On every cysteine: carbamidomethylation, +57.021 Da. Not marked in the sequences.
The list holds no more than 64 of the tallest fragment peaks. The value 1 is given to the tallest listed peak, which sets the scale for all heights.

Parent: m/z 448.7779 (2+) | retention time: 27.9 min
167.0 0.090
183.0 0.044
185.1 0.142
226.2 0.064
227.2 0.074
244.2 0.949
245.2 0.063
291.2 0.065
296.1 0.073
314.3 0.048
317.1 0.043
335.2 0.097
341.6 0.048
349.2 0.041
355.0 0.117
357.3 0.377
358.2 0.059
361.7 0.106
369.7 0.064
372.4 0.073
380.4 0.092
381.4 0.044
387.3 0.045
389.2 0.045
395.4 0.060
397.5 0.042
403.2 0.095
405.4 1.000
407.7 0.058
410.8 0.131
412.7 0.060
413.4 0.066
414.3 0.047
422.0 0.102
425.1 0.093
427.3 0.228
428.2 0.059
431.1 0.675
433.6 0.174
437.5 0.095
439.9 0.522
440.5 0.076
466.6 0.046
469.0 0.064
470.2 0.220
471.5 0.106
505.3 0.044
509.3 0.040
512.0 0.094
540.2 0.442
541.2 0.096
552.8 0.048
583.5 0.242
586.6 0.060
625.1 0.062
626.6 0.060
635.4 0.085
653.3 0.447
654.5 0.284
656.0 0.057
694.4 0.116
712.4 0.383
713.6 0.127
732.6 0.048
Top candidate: SPEILIPK (0.99)
PTMs: none | Monoisotopic mass: 895.5379 Da | Error: +3.8 ppm | Matched intensity: 60% | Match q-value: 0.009 | Taxon: Trypanosoma brucei | Measured neutral mass: 895.541 Da
Peak identities:
244.2,y2 +PK
357.3,y3 +I
470.2,y4 +L
583.5,y5 +I
712.4,y6 +E
405.4,y7 2+ +P
185.1,b2 +SP
314.3,b3 +E
427.3,b4 +I
540.2,b5 +L
653.3,b6 +I
226.2,y2-H2O
694.4,y6-H2O
167.0,b2-H2O
296.1,b3-H2O
635.4,b6-H2O
732.6,b7-H2O
439.9,p-H2O 2+
358.2,y3 iso1
428.2,b4 iso1
541.2,b5 iso1
713.6,y6 iso1

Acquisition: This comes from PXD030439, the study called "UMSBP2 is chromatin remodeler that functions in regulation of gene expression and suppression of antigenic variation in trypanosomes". Sample: Trypanosoma brucei. Cell lysate passed over TbUMSBP2 affinity column; high-salt eluates separated by SDS-PAGE, bands excised and trypsin-digested; peptides analysed by LC-MS/MS on LTQ Orbitrap. Sample conditions: material: cell lysate; treatment: affinity pull-down with TbUMSBP2 bait; extract: high-salt eluate, SDS-PAGE gel band, tryptic digest. Digestion: trypsin. Acquisition details: instrument LTQ Orbitrap, fragmentation CID. Low-resolution MS/MS; allow 0.5 m/z on fragment masses.